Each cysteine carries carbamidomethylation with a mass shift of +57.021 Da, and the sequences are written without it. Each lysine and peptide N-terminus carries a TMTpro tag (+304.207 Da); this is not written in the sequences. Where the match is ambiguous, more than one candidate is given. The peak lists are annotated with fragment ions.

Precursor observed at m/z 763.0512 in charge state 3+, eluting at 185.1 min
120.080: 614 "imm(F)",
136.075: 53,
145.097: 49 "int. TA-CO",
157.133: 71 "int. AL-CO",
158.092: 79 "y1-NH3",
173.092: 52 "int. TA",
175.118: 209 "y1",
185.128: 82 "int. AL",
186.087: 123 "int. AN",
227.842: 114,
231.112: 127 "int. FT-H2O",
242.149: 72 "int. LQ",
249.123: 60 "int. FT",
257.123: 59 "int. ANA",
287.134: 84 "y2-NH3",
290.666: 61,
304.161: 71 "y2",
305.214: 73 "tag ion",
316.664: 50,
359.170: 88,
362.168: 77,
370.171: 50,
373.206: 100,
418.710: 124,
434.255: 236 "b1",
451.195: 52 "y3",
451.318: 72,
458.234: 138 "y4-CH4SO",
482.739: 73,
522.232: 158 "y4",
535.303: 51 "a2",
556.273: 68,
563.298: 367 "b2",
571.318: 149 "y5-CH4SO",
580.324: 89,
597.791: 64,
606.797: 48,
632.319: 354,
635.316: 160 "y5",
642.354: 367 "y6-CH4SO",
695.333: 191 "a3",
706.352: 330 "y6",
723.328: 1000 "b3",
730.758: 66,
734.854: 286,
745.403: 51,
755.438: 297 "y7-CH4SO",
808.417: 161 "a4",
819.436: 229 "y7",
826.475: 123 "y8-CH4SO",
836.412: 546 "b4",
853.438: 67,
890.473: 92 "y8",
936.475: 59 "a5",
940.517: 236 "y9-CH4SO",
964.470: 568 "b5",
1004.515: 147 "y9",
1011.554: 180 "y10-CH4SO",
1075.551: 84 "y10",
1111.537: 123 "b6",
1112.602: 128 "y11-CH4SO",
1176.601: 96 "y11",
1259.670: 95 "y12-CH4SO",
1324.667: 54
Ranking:
- EECLQFTANALALAM[Oxidation]ER (99%)
Modified residues: oxidation on M15
Calculated monoisotopic mass: 2286.1309 Da
Mass error: +0.4 ppm
Explained intensity: 80%
Bond coverage: 16 of 16
Source protein: Proteasome subunit beta type-6 (PSMB6, P28072)
Residues: 184-200
Taxon: Homo sapiens

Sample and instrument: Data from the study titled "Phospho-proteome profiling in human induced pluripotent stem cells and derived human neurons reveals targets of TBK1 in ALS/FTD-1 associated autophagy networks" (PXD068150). Organism(s): Homo sapiens. The sample: method: TMTpro 18-plex, Orbitrap HCD MS2. The digest was prepared with trypsin. Peptide fragmentation: HCD.